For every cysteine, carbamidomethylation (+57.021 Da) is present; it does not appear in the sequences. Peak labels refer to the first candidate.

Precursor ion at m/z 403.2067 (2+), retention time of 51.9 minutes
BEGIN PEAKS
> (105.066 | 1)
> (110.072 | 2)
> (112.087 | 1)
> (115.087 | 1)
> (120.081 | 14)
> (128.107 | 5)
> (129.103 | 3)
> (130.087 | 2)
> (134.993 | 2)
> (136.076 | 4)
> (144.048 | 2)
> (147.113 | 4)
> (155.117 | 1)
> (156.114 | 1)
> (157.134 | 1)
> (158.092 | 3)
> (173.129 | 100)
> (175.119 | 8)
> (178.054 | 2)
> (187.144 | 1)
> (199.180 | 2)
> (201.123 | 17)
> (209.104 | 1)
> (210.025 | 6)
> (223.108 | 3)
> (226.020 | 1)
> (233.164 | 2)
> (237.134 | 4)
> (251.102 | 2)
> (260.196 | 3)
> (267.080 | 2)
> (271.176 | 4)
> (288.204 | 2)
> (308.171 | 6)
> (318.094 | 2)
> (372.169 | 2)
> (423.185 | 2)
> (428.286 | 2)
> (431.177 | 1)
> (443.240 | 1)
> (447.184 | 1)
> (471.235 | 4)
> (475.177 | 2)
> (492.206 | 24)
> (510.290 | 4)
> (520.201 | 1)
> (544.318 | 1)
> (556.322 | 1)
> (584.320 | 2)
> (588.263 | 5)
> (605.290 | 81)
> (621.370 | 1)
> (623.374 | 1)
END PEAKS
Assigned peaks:
ion	m/z
y1	175.119
y4	492.206
y5	605.290
b2	201.123
y1-NH3	158.092
y4-NH3	475.177
y5-NH3	588.263
a2	173.129
int(DDS)	318.094
int(LDDS)	431.177
imm. R-NH3	112.087
Top hit: TVLDDSR, 0.70 or anything else, 0.30
Neutral mass: 804.399 Da

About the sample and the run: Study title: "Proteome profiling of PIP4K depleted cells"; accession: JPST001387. Sample: Homo sapiens. The digestion used trypsin. These spectra were measured on Q Exactive.